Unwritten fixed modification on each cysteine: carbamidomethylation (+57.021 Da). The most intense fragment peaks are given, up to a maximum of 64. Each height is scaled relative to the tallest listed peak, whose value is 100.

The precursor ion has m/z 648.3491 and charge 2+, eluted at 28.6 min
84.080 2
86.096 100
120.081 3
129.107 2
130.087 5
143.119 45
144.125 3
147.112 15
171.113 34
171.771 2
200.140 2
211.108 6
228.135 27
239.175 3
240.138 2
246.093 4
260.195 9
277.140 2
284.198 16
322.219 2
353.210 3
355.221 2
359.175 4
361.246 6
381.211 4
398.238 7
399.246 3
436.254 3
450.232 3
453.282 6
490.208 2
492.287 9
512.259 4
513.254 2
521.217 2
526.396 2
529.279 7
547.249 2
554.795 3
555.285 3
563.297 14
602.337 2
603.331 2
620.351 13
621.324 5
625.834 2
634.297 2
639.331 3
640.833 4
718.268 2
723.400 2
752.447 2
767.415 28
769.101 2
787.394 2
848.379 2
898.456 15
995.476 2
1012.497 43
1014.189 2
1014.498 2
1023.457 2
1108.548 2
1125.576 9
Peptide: GILNMFQMTIK (prob. 0.99)
Precursor error: +4.5 ppm
Matched intensity: 83%
Backbone bonds with an ion: 9 of 10
Precursor neutral mass: 1294.684 Da
Stretches of unproven order: G1-I2
Fragment assignments: 84.080 = Imm-K-NH3; 86.096 = Imm-L/I; 120.081 = Imm-F; 130.087 = y1-NH3; 143.119 = a2; 147.112 = y1; 171.113 = b2; 200.140 = internal LN-CO; 228.135 = internal LN; 246.093 = internal NM; 260.195 = y2; 284.198 = b3; 359.175 = internal LNM; 361.246 = y3; 381.211 = b4-NH3; 398.238 = b4; 492.287 = y4; 512.259 = b5-NH3; 521.217 = internal NMFQ; 529.279 = b5; 563.297 = y9++; 602.337 = y5-H2O; 620.351 = y5; 767.415 = y6; 787.394 = b7-NH3; 898.456 = y7; 995.476 = y8-NH3; 1012.497 = y8; 1108.548 = y9-NH3; 1125.576 = y9

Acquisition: Proteins were digested with trypsin. Fragmentation = CID.